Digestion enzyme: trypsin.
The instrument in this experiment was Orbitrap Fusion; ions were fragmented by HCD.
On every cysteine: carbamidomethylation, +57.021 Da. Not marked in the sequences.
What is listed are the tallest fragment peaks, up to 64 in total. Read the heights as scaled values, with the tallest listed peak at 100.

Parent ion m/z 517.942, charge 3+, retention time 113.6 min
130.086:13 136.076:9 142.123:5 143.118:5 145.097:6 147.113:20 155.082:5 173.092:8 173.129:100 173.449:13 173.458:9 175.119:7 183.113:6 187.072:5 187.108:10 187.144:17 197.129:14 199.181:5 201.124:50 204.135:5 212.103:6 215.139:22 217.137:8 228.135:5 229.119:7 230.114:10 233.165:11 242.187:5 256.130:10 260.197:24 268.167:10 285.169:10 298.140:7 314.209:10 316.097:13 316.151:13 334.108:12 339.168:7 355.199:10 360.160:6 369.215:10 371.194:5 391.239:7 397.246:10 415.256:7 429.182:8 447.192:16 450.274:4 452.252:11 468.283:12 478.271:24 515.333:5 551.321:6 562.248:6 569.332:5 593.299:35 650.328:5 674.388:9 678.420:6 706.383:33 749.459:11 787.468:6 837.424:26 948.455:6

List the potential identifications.
TVITATQMLDSMIK
Confidence: secure, 99%

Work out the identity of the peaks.
173.129 is a2, 201.124 is b2, 593.299 is y5, 706.383 is y6, 837.424 is y7, 478.271 is y4, 260.197 is y2, 215.139 is internal-IT, 147.113 is y1, 187.144 is internal-IT-CO, 447.192 is internal-MLDS, 197.129 is internal-IT-H2O, 130.086 is y1-NH3, 316.097 is internal-DSM-H2O, 316.151 is internal-LDS, 468.283 is b5-H2O, 334.108 is internal-DSM, 397.246 is b4-H2O, 230.114 is internal-TQ, 314.209 is b3, 173.092 is internal-TA, 391.239 is y3, 298.140 is internal-LDS-H2O, 229.119 is internal-LD, 415.256 is b4, 145.097 is internal-TA-CO, 183.113 is b2-H2O, 212.103 is internal-TQ-H2O, 360.160 is internal-MLD, 948.455 is y8-NH3, 569.332 is b6-H2O, 155.082 is internal-TA-H2O, 242.187 is y2-H2O

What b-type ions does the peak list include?
b2, b3 and b4.